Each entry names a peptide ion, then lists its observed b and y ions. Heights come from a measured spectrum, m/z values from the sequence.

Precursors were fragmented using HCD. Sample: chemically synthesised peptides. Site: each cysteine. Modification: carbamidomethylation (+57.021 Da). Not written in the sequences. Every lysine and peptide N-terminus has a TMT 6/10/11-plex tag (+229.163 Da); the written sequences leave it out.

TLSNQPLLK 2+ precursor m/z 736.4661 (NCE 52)
331.218 [1000] b1
376.276 [420] y1
444.302 [430] b2
489.360 [190] y2
531.334 [300] b3
602.444 [50] y3
645.377 [260] b4
699.497 [80] y4
773.435 [90] b5

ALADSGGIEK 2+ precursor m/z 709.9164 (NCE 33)
301.207 [530] b1
376.276 [460] y1
414.291 [460] b2
485.328 [260] b3
505.318 [260] y2
600.355 [1000] b4
618.402 [70] y3
675.424 [120] y4
687.387 [180] b5
732.445 [230] y5
744.409 [80] b6
801.430 [170] b7
819.477 [880] y6
914.514 [180] b8
934.504 [340] y7
1005.541 [380] y8
1043.557 [250] b9
1118.625 [360] y9

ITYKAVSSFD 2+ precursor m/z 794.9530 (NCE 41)
281.113 [130] y2
343.254 [1000] b1
444.302 [720] b2
518.334 [900] b5++
567.868 [560] b6++
607.365 [460] b3
611.384 [450] b7++
654.900 [210] b8++
728.434 [50] b9++
964.623 [100] b4
982.541 [160] y7
1035.660 [100] b5
1145.604 [70] y8
1246.652 [160] y9

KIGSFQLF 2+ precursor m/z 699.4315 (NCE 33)
166.086 [30] y1
279.170 [40] y2
422.786 [50] b4++
496.321 [130] b5++
560.350 [1000] b6++
587.428 [50] b1
616.892 [560] b7++
757.534 [10] b3
844.566 [20] b4
991.634 [30] b5
1119.693 [40] b6

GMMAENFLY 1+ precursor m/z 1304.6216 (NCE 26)
287.192 [30] b1
418.232 [90] b2
549.273 [190] b3
620.310 [220] b4
749.352 [420] b5
863.395 [520] b6
1010.464 [960] b7
1123.548 [1000] b8

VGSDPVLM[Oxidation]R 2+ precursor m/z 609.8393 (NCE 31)
175.119 [70] y1
329.239 [70] b1
386.260 [10] b2
473.292 [10] b3
588.319 [1000] b4
631.360 [370] y5
685.372 [20] b5
784.440 [90] b6
890.440 [30] y8
897.524 [60] b7
1044.560 [20] b8

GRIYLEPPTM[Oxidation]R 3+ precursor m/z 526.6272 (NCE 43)
175.119 [560] y1
222.150 [360] b2++
260.631 [10] y4++
278.692 [50] b3++
287.192 [40] b1
309.157 [30] y5++
360.224 [210] b4++
416.766 [260] b5++
443.293 [40] b2
481.287 [1000] b6++
520.255 [50] y4
529.813 [530] b7++
556.377 [10] b3
578.340 [70] b8++
617.308 [60] y5
628.864 [70] b9++
719.440 [30] b4
832.524 [30] b5
961.567 [100] b6

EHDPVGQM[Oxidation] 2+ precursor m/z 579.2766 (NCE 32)
166.053 [620] y1
294.112 [100] y2
351.133 [280] y3
354.679 [360] b4++
404.214 [310] b5++
432.724 [120] b6++
450.202 [50] y4
496.272 [190] b2
496.754 [380] b7++
547.254 [370] y5
611.299 [1000] b3
708.351 [110] b4
807.420 [750] b5
864.441 [220] b6
992.500 [110] b7

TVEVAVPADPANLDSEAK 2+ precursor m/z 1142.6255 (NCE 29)
331.218 [70] b1
376.276 [90] y1
430.286 [90] b2
447.313 [100] y2
559.329 [250] b3
576.355 [30] y3
658.397 [270] b4
663.387 [250] y4
728.878 [30] y12++
729.434 [710] b5
778.414 [70] y5
828.503 [1000] b6
891.498 [40] y6
925.556 [10] b7
996.593 [30] b8
1005.541 [40] y7
1076.578 [10] y8
1111.620 [330] b9
1173.631 [700] y9
1288.658 [50] y10
1359.695 [30] y11
1456.748 [730] y12
1555.817 [70] y13
1621.864 [30] b14
1626.854 [70] y14
1725.922 [30] y15
1837.938 [10] b16
1854.965 [10] y16
1954.033 [10] y17

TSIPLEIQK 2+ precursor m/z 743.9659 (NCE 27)
331.218 [210] b1
376.276 [240] y1
418.250 [330] b2
478.803 [30] y6++
504.334 [270] y2
531.334 [1000] b3
617.418 [160] y3
628.387 [30] b4
741.471 [60] b5
746.461 [70] y4
870.513 [80] b6
956.598 [500] y6
983.597 [40] b7
1069.682 [20] y7
1111.656 [20] b8
1156.714 [20] y8

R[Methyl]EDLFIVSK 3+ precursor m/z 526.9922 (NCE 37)
200.647 [10] b1++
265.168 [20] b2++
322.682 [1000] b3++
376.276 [140] y1
379.224 [160] b4++
452.758 [340] b5++
463.308 [540] y2
509.300 [170] b6++
558.834 [40] b7++
562.376 [320] y3
644.357 [40] b3
675.460 [70] y4
757.441 [30] b4
822.529 [20] y5
904.509 [80] b5
935.613 [40] y6
1017.593 [30] b6

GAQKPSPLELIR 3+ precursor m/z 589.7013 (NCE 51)
175.119 [1000] y1
287.192 [270] b1
288.203 [90] y2
358.229 [370] b2
401.287 [250] y3
422.276 [610] b4++
470.803 [40] b5++
486.287 [420] b3
514.319 [460] b6++
530.330 [50] y4
562.845 [40] b7++
619.387 [70] b8++
643.414 [70] y5
683.908 [30] b9++
740.466 [160] y6
827.499 [80] y7
843.545 [50] b4
924.551 [240] y8